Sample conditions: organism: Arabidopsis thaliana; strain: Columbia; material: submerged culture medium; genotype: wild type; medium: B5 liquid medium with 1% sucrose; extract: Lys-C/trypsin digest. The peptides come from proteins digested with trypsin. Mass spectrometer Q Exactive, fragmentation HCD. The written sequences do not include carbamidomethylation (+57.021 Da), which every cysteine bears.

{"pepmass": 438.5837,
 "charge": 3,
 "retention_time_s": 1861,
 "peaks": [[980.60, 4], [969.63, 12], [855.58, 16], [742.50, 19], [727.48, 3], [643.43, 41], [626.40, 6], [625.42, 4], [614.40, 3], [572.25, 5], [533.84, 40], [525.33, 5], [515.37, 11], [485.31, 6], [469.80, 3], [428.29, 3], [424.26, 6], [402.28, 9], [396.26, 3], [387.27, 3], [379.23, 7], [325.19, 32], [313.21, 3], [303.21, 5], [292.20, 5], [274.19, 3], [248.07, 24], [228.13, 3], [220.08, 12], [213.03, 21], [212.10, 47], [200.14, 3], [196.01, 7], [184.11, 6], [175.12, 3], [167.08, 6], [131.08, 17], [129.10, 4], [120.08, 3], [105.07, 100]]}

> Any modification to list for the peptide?
Nope.

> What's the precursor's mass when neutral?
Using (m/z − 1.00728) × 3, the mass is 1312.729 Da.

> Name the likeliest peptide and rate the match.
SCPNLVQIVRK
Confidence: 0.99

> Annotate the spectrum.
303.21 is y2 | 402.28 is y3 | 515.37 is y4 | 643.43 is y5 | 742.50 is y6 | 855.58 is y7 | 428.29 is y7^2+ | 969.63 is y8 | 485.31 is y8^2+ | 533.84 is y9^2+ | 248.07 is b2 | 572.25 is b5 | 129.10 is y1-H2O | 626.40 is y5-NH3 | 525.33 is y9-NH3^2+ | 220.08 is a2 | 184.11 is PN-CO internal | 200.14 is NL-CO internal | 212.10 is PN internal | 228.13 is NL internal | 325.19 is PNL internal | 424.26 is PNLV internal